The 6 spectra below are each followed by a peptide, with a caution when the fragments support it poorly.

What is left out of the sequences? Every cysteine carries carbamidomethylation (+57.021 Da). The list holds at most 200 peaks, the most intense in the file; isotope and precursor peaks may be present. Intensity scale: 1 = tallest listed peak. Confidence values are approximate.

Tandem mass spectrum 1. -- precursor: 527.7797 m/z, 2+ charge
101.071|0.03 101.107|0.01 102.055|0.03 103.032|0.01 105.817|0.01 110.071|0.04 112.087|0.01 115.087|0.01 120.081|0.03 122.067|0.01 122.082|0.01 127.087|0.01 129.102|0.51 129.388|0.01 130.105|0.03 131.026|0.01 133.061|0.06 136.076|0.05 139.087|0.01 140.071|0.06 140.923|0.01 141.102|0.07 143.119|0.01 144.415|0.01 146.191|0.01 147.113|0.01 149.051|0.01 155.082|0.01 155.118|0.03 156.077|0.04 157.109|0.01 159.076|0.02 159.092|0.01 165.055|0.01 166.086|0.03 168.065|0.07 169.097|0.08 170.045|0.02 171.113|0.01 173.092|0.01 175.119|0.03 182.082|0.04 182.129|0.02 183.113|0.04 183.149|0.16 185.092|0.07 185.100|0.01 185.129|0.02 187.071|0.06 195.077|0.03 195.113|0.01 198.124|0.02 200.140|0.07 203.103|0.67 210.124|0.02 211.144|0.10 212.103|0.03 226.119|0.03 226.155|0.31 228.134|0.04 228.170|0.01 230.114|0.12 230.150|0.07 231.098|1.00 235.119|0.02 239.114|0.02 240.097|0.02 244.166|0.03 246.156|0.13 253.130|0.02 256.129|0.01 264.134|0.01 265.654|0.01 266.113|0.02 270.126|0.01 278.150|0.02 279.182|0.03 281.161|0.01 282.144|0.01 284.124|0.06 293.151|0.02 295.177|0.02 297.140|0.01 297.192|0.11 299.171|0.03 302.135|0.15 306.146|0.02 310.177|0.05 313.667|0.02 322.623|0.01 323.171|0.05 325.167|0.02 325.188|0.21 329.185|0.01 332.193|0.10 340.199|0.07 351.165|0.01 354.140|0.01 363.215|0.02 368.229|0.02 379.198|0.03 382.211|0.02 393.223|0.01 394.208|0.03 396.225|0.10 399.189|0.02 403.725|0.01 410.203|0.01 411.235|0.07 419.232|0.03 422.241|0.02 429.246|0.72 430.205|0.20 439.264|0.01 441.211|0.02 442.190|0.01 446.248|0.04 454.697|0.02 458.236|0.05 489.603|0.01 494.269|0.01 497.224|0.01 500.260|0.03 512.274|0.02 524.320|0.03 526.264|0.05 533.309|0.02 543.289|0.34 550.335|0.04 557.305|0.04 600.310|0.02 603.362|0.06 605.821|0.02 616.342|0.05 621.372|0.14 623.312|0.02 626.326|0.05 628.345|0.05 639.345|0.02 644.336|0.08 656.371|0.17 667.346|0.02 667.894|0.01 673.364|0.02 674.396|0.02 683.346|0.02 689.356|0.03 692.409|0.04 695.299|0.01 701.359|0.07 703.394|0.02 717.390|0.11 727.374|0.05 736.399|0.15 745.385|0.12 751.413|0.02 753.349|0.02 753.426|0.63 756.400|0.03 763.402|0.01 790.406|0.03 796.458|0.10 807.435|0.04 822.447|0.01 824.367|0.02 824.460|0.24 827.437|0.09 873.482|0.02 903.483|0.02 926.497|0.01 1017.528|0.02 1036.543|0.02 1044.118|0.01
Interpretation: RTGDITTKY - 90%
Modifications: none | Monoisotopic mass: 1053.5455 Da | Intensity explained: 11% | Order not shown by the fragments: R1-D4
Ion assignments: 101.107 (imm K), 112.087 (imm R-NH3), 136.076 (imm Y), 182.082 (y1+), 293.151 (y2-NH3+), 310.177 (y2+), 313.667 (b6-H2O++), 430.205 (b4+), 512.274 (y4+), 543.289 (b5+), 616.342 (a6+), 626.326 (b6-H2O+), 644.336 (b6+), 717.390 (a7+), 727.374 (b7-H2O+), 745.385 (b7+), 873.482 (b8+)
Likely also present: TEAPLNPKAN (2+, m/z 527.78): 133.061 (y1+), 231.098 (b2+), 302.135 (b3+), 332.193 (y3+), 399.189 (b4+), 429.246 (y4+), 656.371 (y6+), 753.426 (y7+), 824.460 (y8+)

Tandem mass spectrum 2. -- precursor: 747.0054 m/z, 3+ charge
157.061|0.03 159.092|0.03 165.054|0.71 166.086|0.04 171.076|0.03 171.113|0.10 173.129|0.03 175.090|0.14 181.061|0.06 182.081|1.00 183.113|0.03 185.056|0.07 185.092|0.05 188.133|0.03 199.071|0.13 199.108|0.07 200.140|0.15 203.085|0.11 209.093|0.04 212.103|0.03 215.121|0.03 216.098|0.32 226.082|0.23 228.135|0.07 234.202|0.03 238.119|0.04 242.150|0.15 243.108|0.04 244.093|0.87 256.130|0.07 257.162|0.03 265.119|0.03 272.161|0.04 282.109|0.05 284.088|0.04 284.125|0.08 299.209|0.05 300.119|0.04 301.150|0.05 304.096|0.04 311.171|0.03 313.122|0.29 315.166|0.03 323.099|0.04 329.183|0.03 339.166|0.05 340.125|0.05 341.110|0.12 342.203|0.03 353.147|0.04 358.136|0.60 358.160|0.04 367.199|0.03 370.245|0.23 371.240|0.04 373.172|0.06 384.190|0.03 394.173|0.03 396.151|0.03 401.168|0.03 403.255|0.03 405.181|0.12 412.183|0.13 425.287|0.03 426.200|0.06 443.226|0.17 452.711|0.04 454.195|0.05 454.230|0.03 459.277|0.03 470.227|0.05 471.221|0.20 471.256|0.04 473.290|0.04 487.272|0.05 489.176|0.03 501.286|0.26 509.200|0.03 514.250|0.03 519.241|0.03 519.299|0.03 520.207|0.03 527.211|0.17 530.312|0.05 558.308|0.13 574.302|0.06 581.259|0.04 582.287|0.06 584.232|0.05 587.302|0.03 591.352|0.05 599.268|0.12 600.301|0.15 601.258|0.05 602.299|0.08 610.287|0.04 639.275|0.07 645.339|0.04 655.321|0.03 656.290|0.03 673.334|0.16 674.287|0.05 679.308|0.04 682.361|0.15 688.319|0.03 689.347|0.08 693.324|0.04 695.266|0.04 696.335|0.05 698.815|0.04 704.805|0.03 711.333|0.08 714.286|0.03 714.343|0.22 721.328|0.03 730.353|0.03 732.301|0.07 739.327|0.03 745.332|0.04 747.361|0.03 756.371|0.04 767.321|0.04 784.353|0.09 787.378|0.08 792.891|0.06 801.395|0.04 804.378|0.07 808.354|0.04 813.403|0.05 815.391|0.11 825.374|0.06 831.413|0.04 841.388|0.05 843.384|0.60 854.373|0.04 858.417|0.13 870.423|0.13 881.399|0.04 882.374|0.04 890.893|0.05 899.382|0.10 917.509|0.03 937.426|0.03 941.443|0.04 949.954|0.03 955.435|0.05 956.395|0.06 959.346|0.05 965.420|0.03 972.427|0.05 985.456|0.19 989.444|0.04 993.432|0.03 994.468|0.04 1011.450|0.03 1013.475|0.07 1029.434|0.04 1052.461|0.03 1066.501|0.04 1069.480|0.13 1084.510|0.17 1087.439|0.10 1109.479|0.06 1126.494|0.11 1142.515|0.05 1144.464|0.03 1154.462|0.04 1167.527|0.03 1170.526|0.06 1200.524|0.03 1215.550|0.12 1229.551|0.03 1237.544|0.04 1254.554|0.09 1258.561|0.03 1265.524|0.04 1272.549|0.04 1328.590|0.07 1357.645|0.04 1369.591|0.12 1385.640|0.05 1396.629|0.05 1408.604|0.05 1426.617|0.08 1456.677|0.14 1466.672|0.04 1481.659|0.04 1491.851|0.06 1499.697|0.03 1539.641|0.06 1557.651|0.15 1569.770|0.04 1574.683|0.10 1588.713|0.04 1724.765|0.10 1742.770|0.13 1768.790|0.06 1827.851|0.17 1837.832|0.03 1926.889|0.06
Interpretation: NENIKDEPEGQDGMKGIAMY - 99%
Modifications: none | Monoisotopic mass: 2237.9933 Da | Intensity explained: 52% | Order not shown by the fragments: N1-E2, K5-D6, P8-E9, K15-G16, I17-A18
Ion assignments: 171.113 (GI internal), 175.090 (AM-CO internal), 182.081 (y1+), 200.140 (NI-CO internal), 203.085 (AM internal), 216.098 (a2+), 226.082 (b2-H2O+), 228.135 (NI internal), 242.150 (GIA internal), 244.093 (b2+), 284.125 (PEG internal), 299.209 (KGI internal), 304.096 (DGM internal), 313.122 (y2+), 340.125 (b3-H2O+), 341.110 (b3-NH3+), 358.136 (b3+), 370.245 (KGIA internal), 373.172 (KDE internal), 412.183 (PEGQ internal), 443.226 (a4+), 454.195 (b4-NH3+), 470.227 (KDEP internal), 471.221 (b4+), 471.256 (NIKD internal), 527.211 (PEGQD internal), 582.287 (b5-NH3+), 584.232 (PEGQDG internal), 682.361 (y6+), 696.335 (b6-H2O+), 698.815 (y13++), 704.805 (b13-H2O++), 714.343 (b6+), 813.403 (y7+), 815.391 (a7+), 825.374 (b7-H2O+), 843.384 (b7+), 870.423 (y8+), 941.443 (y17++), 955.435 (b18-NH3++), 985.456 (y9+), 1052.461 (b9-NH3+), 1069.480 (b9+), 1109.479 (b10-NH3+), 1126.494 (b10+), 1170.526 (y11+), 1237.544 (b11-NH3+), 1254.554 (b11+), 1369.591 (b12+), 1396.629 (y13+), 1408.604 (b13-H2O+), 1426.617 (b13+), 1539.641 (b14-H2O+), 1557.651 (b14+), 1724.765 (b16-H2O+), 1742.770 (b16+), 1768.790 (y16+), 1837.832 (b17-H2O+), 1926.889 (b18+)

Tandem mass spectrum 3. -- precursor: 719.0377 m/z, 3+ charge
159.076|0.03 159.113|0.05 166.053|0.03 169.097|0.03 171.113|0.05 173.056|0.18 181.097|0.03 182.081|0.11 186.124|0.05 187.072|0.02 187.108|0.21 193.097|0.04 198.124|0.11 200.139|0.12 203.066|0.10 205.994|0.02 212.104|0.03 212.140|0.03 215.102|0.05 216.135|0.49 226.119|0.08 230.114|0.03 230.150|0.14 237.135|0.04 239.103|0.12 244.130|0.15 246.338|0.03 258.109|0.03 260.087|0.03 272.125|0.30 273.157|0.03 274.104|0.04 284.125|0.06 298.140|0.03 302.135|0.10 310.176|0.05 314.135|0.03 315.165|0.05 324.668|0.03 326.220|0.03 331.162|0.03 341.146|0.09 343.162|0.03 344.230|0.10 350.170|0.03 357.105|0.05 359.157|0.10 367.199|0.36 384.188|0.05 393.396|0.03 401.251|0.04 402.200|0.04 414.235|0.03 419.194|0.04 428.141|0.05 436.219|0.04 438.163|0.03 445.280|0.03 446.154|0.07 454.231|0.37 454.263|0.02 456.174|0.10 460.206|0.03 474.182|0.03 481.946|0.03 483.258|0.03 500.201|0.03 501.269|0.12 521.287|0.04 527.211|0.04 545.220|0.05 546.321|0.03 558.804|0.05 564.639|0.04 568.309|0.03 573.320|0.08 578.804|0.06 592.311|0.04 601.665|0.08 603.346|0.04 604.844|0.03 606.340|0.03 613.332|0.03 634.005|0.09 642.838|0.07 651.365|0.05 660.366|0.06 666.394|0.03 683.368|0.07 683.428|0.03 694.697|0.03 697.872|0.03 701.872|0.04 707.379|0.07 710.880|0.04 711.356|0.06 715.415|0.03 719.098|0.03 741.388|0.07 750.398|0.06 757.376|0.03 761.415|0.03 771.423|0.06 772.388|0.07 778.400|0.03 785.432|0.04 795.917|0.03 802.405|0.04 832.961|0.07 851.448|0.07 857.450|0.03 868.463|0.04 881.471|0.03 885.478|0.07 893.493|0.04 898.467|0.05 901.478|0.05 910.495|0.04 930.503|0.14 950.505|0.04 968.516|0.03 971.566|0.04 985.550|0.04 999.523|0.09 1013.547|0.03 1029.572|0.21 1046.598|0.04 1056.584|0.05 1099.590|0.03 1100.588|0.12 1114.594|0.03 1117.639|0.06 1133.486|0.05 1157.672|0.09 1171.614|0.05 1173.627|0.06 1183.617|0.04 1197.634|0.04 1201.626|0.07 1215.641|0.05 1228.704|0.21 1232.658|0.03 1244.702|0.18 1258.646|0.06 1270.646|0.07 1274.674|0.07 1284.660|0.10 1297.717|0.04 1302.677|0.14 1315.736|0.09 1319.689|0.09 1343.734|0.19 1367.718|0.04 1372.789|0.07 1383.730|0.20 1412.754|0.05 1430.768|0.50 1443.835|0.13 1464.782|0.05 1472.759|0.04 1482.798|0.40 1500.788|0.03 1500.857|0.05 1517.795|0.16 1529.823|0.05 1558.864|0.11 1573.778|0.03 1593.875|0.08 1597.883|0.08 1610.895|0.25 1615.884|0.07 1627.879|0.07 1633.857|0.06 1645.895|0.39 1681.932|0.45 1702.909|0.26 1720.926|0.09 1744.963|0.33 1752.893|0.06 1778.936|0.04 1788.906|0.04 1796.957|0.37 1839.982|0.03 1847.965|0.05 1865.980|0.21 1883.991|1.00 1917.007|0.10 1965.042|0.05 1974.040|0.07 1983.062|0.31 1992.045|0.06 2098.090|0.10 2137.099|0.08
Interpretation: GDVSDAKVIRDTNTTKSKGY - 99%
Modifications: none | Monoisotopic mass: 2154.0917 Da | Intensity explained: 51% | Order not shown by the fragments: N13-T14
Ion assignments: 159.076 (DA-CO internal), 159.113 (VS-CO internal), 169.097 (VS-H2O internal), 173.056 (b2+), 182.081 (y1+), 186.124 (KG internal), 187.072 (DA internal), 187.108 (VS internal), 198.124 (KS-H2O internal), 200.139 (AK internal), 203.066 (SD internal), 212.140 (TK-H2O internal), 215.102 (DV internal), 216.135 (KS internal), 230.150 (TK internal), 239.103 (y2+), 244.130 (a3+), 272.125 (b3+), 273.157 (SKG internal), 274.104 (SDA internal), 284.125 (DVS-H2O internal), 302.135 (DVS internal), 315.165 (DAK internal), 326.220 (KSK-H2O internal), 331.162 (a4+), 341.146 (b4-H2O+), 344.230 (KSK internal), 350.170 (y3-NH3+), 359.157 (b4+), 367.199 (y3+), 401.251 (KSKG internal), 402.200 (SDAK internal), 414.235 (DAKV internal), 436.219 (y4-H2O+), 445.280 (TKSK internal), 454.231 (y4+), 456.174 (b5-H2O+), 474.182 (b5+), 521.287 (b10++), 527.211 (b6-H2O+), 545.220 (b6+), 578.804 (b11++), 683.368 (y6+), 772.388 (b8+), 778.400 (b15-H2O++), 832.961 (y15-NH3++), 851.448 (b16++), 885.478 (b9+), 898.467 (y8+), 950.505 (b18-NH3++), 999.523 (y9+), 1270.646 (y11+), 1383.730 (y12+), 1464.782 (y13-H2O+), 1472.759 (b14+), 1482.798 (y13+), 1573.778 (b15+), 1593.875 (y14-NH3+), 1610.895 (y14+), 1681.932 (y15+), 1778.936 (y16-H2O+), 1788.906 (b17+), 1796.957 (y16+), 1865.980 (y17-H2O+), 1883.991 (y17+), 1917.007 (b18+), 1965.042 (y18-H2O+), 1974.040 (b19+), 1983.062 (y18+), 2098.090 (y19+)

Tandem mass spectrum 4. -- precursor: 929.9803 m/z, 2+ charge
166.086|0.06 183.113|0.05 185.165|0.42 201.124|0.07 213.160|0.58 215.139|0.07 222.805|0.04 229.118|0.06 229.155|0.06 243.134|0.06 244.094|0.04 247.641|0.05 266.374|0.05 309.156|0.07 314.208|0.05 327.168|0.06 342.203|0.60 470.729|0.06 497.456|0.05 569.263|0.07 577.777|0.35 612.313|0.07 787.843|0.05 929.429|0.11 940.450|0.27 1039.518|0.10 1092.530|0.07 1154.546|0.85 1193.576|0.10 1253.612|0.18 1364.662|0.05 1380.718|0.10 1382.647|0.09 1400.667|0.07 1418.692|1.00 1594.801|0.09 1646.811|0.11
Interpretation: VLEVPQTERVNDVDVF - 50% / VIEVPQTERVNDVDVF - 50%
Ion assignments (best match): 166.086 (y1+), 185.165 (a2+), 201.124 (EV-CO internal), 213.160 (b2+), 215.139 (LE-CO internal), 229.118 (EV internal), 243.134 (LE internal), 309.156 (PQT-H2O internal), 314.208 (a3+), 327.168 (PQT internal), 342.203 (b3+), 612.313 (PQTER internal), 1092.530 (y9+), 1193.576 (y10+), 1380.718 (b12+), 1400.667 (y12-H2O+), 1418.692 (y12+), 1594.801 (b14+), 1646.811 (y14+)

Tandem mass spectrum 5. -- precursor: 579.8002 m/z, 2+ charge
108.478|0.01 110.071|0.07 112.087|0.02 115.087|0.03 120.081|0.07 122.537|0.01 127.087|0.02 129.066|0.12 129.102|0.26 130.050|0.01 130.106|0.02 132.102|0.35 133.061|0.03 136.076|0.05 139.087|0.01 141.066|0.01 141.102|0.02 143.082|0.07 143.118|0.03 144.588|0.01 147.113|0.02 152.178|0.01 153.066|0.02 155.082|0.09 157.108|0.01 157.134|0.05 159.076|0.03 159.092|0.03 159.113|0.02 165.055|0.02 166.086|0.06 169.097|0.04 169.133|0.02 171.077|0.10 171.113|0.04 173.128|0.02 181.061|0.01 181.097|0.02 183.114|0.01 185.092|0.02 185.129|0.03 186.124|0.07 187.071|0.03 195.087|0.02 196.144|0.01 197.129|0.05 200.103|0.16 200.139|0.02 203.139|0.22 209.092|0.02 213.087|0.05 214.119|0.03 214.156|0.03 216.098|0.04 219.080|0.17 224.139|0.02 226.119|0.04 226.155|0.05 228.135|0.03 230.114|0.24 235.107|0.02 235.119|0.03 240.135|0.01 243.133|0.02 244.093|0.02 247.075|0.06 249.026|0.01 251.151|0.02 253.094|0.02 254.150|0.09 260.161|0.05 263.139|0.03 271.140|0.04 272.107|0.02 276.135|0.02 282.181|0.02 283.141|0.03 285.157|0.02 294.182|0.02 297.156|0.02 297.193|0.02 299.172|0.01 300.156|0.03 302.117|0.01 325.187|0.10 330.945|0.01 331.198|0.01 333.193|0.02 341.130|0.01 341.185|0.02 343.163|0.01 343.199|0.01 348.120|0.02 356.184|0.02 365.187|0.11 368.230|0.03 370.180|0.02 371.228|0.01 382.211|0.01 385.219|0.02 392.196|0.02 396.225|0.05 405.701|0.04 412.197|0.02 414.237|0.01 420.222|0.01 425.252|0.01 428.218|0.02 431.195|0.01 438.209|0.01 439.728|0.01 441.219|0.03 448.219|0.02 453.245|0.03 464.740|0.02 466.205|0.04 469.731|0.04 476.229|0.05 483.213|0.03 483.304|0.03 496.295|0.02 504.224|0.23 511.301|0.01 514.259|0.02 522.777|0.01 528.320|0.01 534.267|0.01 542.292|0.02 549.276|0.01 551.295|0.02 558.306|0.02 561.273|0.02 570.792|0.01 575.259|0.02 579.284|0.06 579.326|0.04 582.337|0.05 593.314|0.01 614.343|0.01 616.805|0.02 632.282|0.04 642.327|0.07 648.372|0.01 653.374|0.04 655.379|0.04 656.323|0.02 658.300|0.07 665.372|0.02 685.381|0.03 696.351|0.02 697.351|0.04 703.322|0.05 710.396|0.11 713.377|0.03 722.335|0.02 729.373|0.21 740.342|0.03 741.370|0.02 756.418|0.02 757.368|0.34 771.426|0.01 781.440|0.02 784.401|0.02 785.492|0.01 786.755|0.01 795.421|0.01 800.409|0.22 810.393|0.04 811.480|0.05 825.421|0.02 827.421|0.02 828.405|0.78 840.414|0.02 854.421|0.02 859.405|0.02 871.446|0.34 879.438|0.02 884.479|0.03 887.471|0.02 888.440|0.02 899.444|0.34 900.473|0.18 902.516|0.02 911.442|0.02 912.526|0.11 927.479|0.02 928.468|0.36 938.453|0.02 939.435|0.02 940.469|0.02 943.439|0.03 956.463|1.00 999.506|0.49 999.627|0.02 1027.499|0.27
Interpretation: DMTRPGVAAGAL - 99%
Modifications: none | Monoisotopic mass: 1157.5863 Da | Intensity explained: 62% | Order not shown by the fragments: D1-M2, P5-G6
Ion assignments: 112.087 (imm R-NH3), 115.087 (AA-CO internal), 127.087 (PG-CO internal), 129.066 (AG internal), 132.102 (y1+), 143.082 (AA internal), 143.118 (VA-CO internal), 155.082 (PG internal), 171.113 (VA internal), 185.129 (y2-H2O+), 200.103 (AAG internal), 203.139 (y2+), 219.080 (a2+), 228.135 (GVA internal), 247.075 (b2+), 254.150 (PGV internal), 260.161 (y3+), 271.140 (AAGA internal), 299.172 (GVAA internal), 325.187 (PGVA internal), 331.198 (y4+), 348.120 (b3+), 370.180 (b7-H2O++), 396.225 (PGVAA internal), 405.701 (b8-H2O++), 441.219 (b9-H2O++), 453.245 (PGVAAG internal), 469.731 (b10-H2O++), 476.229 (a4+), 504.224 (b4+), 514.259 (b11++), 570.792 (precursor-H2O++), 655.379 (y8+), 658.300 (b6+), 729.373 (a7+), 740.342 (b7-NH3+), 757.368 (b7+), 800.409 (a8+), 810.393 (b8-H2O+), 811.480 (y9+), 828.405 (b8+), 871.446 (a9+), 899.444 (b9+), 912.526 (y10+), 928.468 (a10+), 938.453 (b10-H2O+), 939.435 (b10-NH3+), 956.463 (b10+), 999.506 (a11+), 1027.499 (b11+)

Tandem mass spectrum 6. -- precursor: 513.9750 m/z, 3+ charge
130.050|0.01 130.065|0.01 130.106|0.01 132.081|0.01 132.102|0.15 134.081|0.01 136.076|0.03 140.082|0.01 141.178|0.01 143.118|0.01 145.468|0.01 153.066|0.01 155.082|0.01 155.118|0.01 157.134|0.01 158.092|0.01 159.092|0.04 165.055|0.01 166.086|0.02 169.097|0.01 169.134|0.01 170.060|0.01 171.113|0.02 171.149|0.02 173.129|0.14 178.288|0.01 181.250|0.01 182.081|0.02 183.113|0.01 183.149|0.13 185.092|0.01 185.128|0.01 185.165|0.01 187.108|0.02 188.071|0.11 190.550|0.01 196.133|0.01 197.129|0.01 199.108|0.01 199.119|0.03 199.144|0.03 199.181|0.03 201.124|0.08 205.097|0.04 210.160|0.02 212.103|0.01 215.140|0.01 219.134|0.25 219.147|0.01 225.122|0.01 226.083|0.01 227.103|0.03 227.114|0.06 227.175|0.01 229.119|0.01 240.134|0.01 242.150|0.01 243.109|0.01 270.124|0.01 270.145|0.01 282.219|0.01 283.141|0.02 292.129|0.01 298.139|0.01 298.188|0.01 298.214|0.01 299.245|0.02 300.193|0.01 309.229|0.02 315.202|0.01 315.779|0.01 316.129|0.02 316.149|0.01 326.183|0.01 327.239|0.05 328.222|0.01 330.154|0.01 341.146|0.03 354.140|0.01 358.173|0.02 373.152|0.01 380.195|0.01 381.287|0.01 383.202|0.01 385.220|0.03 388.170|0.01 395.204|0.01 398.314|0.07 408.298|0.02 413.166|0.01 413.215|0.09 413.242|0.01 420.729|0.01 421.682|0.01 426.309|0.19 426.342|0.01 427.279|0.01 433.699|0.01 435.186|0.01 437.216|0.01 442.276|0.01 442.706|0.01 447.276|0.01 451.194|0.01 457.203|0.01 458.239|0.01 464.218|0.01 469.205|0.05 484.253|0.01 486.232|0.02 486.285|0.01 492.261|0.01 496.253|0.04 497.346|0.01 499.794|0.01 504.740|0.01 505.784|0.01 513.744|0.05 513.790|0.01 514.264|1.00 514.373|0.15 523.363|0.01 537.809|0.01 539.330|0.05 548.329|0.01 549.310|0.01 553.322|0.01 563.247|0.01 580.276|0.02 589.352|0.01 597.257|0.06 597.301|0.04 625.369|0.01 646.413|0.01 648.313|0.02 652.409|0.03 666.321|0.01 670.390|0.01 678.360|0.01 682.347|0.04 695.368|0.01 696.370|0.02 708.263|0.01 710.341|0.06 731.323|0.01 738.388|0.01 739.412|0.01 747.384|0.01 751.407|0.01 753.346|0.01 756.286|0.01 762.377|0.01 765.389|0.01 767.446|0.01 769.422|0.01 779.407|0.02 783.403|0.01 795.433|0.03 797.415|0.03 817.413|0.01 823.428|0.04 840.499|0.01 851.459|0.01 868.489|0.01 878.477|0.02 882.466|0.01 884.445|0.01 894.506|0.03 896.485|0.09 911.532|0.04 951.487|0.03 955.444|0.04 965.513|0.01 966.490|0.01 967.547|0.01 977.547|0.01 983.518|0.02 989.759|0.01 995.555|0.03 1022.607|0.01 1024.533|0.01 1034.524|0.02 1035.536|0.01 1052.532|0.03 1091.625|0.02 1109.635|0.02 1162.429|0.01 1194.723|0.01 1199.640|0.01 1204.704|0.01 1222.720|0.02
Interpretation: KVVVPENQKSIVSL - 99%
Modifications: none | Monoisotopic mass: 1538.9032 Da | Intensity explained: 23% | Order not shown by the fragments: K1-V3, N7-Q8
Ion assignments: 132.102 (y1+), 155.118 (b3-H2O++), 201.124 (y2-H2O+), 210.160 (b2-H2O+), 219.134 (y2+), 298.214 (VVV internal), 299.245 (a3+), 300.193 (y3-H2O+), 309.229 (b3-H2O+), 315.202 (y6-NH3++), 327.239 (b3+), 341.146 (PEN internal), 398.314 (a4+), 408.298 (b4-H2O+), 426.309 (b4+), 458.239 (NQKS internal), 469.205 (PENQ internal), 523.363 (b5+), 597.301 (PENQK internal), 646.413 (y6+), 652.409 (b6+), 894.506 (b8+), 1022.607 (b9+), 1091.625 (b10-H2O+), 1109.635 (b10+), 1194.723 (a11+), 1204.704 (b11-H2O+), 1222.720 (b11+)

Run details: This one is from Caenorhabditis elegans. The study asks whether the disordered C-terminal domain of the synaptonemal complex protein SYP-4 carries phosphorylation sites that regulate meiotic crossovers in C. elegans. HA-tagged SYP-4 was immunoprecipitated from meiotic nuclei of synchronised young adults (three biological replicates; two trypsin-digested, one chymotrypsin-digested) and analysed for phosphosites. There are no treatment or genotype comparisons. The proteins had been digested by chymotrypsin.